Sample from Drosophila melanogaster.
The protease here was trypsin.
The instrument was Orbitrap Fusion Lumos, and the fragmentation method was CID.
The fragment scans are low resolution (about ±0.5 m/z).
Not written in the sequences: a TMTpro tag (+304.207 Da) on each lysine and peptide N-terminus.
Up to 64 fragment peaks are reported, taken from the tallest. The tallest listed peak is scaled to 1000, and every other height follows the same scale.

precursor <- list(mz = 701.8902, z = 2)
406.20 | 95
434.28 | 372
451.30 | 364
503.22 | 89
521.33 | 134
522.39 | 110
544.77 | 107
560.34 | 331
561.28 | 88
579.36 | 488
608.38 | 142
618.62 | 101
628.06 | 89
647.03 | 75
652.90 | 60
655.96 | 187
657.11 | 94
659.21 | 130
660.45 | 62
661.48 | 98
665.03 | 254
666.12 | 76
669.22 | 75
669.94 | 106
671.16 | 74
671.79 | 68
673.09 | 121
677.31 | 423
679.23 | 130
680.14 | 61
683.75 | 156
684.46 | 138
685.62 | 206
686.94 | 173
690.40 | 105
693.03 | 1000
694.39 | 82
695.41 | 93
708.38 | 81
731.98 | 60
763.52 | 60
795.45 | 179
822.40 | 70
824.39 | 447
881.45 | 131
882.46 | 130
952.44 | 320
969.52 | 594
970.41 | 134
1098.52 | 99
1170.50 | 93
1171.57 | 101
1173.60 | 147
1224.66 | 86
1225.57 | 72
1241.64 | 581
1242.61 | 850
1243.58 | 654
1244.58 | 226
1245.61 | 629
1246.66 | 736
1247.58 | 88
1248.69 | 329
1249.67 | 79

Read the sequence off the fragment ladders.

Taking the precursor at m/z 701.8902 with its charge of 2+, we get a neutral mass of 1401.766 Da.

Stepping through the y ions from the C-terminus, beginning from water plus a proton (19.018):
y1 451.30: +432.28 = K(+304.21)
y2 522.39: +71.09 = A
y3 579.36: +56.97 = G
y4 708.38: +129.02 = E
y5 795.45: +87.07 = S
y6 882.46: +87.01 = S
y7 969.52: +87.06 = S
From the final y ion to the full peptide (MH+): 433.25 = E with the terminal +304.21

b-ion ladder, read starting at the N-terminus, from a single proton (1.007):
b1 434.28: +433.27 = E with the terminal +304.21
b2 521.33: +87.05 = S
b3 608.38: +87.05 = S
b4 695.41: +87.03 = S
b5 824.39: +128.98 = E
b6 881.45: +57.06 = G
b7 952.44: +70.99 = A
Gap from the last b ion to MH+ - H2O: 432.32 = K(+304.21)

Assigned peptide ESSSEGAK, theoretical mass 1401.760 Da.

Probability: 0.99
Peak identities: 406.20 is a1+ | 434.28 is b1+ | 451.30 is y1+ | 503.22 is b2-H2O+ | 521.33 is b2+ | 522.39 is y2+ | 579.36 is y3+ | 608.38 is b3+ | 677.31 is b4-H2O+ | 690.40 is y4-H2O+ | 693.03 is precursor-H2O++ | 695.41 is b4+ | 708.38 is y4+ | 795.45 is y5+ | 824.39 is b5+ | 881.45 is b6+ | 882.46 is y6+ | 952.44 is b7+ | 969.52 is y7+ | 970.41 is y7+ 13C